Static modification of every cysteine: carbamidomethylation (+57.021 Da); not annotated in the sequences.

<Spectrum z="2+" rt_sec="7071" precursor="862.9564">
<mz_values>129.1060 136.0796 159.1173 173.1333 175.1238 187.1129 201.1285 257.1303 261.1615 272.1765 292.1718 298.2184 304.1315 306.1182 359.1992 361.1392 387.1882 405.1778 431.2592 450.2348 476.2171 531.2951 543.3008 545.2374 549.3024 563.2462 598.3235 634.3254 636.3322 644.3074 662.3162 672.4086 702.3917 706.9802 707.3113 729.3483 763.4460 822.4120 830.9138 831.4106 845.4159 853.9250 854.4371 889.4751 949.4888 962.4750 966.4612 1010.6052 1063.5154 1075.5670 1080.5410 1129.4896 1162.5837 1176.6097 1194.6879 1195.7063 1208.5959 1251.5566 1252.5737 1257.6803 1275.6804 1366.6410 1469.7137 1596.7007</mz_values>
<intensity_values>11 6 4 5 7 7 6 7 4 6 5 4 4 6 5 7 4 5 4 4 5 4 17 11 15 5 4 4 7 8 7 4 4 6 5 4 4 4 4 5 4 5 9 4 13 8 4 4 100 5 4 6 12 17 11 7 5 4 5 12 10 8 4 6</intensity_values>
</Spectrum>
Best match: ASYKVTLVSESEGLNK
How sure: 0.90
Chemical formula: C75H125N19O27
Calculated monoisotopic mass: 1723.8992 Da
Intensity explained: 20%
Bond coverage: 6 of 15
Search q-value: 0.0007
Order not shown by the fragments: A1-Y3, V8-E12, G13-K16
Peaks accounted for:
ion	m/z
b3-H2O	304.1315
int. SEGL	387.1882
y4	431.2592
b4	450.2348
b5-H2O	531.2951
b5	549.3024
y13^2+	702.3917
precursor-NH3^2+	854.4371
y9	962.4750
y10	1075.5670
y11	1176.6097
y12-H2O	1257.6803
y12	1275.6804

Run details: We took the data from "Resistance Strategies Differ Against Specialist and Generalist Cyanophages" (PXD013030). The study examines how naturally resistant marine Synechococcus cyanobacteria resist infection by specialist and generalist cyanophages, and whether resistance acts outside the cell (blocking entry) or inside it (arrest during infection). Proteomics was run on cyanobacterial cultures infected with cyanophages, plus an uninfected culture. Digested with trypsin. MS2 spectra: HCD, acquired on Q Exactive.